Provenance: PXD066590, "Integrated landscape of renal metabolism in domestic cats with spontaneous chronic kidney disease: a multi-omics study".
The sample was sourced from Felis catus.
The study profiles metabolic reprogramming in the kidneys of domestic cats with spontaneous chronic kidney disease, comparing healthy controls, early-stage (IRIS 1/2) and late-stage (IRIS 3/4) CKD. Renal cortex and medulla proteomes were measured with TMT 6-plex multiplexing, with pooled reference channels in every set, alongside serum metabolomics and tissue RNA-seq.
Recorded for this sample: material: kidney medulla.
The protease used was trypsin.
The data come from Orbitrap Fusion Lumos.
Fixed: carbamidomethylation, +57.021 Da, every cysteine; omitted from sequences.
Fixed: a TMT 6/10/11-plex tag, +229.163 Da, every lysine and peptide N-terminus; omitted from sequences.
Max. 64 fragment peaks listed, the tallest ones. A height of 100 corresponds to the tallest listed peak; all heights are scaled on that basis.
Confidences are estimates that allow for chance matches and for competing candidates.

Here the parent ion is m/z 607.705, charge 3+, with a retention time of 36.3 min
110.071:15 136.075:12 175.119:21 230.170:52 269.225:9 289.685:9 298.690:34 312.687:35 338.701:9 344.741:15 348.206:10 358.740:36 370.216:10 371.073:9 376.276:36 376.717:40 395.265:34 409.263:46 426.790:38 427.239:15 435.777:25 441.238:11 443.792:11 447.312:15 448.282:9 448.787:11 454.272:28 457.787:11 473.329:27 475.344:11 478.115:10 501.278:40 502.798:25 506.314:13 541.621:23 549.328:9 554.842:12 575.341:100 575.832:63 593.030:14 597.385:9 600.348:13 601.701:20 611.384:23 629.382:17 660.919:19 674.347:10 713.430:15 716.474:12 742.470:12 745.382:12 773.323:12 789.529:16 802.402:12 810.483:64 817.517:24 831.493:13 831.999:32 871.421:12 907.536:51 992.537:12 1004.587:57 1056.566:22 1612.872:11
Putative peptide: KETPPPLVPSAAR
Match probability: 0.99
PTMs: only the fixed ones
Intensity explained: 42%
Bonds covered: 8 of 12
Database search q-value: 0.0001
Protein: Methylosome protein WDR77 (WDR77, A0ABI7YZT5)
Location: 3-15
Measured neutral mass: 1820.093 Da
Residues the ladder does not order: K1-E2, P9-A12
Fragment matches:
- 810.483: y8
- 1004.587: y10
- 230.170: cleaved tag
- 907.536: y9
- 409.263: b3++
- 501.278: y5
- 358.740: b2++
- 454.272: y9++
- 502.798: y10++
- 817.517: b3
- 611.384: b7++
- 175.119: y1
- 601.701: parent-H2O+++
- 660.919: b8++
- 789.529: a3
- 713.430: y7
- 506.314: b5++
- 600.348: y6
- 554.842: b6++
- 716.474: b2
- 457.787: b4++
- 448.787: b4-H2O++